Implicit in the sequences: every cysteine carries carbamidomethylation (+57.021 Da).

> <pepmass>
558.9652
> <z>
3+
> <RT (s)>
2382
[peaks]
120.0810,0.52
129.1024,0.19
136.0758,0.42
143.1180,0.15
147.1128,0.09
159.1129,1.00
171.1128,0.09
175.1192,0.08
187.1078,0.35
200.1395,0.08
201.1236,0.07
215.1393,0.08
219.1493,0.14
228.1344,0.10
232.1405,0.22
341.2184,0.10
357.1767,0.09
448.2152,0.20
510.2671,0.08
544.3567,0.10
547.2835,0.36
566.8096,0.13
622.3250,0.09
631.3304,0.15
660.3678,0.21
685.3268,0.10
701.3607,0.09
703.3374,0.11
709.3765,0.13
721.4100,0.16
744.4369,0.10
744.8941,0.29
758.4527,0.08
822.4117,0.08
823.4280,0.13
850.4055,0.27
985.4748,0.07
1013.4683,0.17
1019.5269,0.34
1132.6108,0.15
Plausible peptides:
  SVAGVELGW(diox)AEAGIRK - strong
Error: +0.1 ppm
Intensity explained: 50%
Bond coverage: 8 of 15
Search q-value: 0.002
Protein: Arginine biosynthesis bifunctional protein ArgJ (argJ, Q0K6N4)
Taxon: Cupriavidus necator
Residues whose order the peaks leave open: S1-V2, G4-V5, G8-W9, A10-E11, A12-R15
Ions assigned:
129.1024 → y1-H2O
143.1180 → int VA-CO
147.1128 → y1
159.1129 → a2
171.1128 → int VA
187.1078 → b2
200.1395 → y3-NH3++
228.1344 → int VAG
357.1767 → int AGVE
510.2671 → y9++
544.3567 → y5
566.8096 → y10++
622.3250 → y11-H2O++
631.3304 → y11++
709.3765 → y13++
744.4369 → y7
744.8941 → y14++
1019.5269 → y9
1132.6108 → y10

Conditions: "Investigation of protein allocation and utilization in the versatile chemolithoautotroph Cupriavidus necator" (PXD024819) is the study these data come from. Sample origin: Cupriavidus necator H16. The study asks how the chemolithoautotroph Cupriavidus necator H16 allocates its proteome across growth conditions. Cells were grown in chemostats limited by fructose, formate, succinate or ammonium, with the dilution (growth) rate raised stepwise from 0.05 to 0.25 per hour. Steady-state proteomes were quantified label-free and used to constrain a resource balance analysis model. Sample details: strain: H16 (DSM 428); genome: GCA_000009285.2; material: whole cells; setting: chemostat steady state; medium: minimal medium, ammonium limitation (fructose carbon source); dilution rate: 0.25 per hour. Digestion: trypsin. Acquisition details: instrument Q Exactive HF, fragmentation HCD.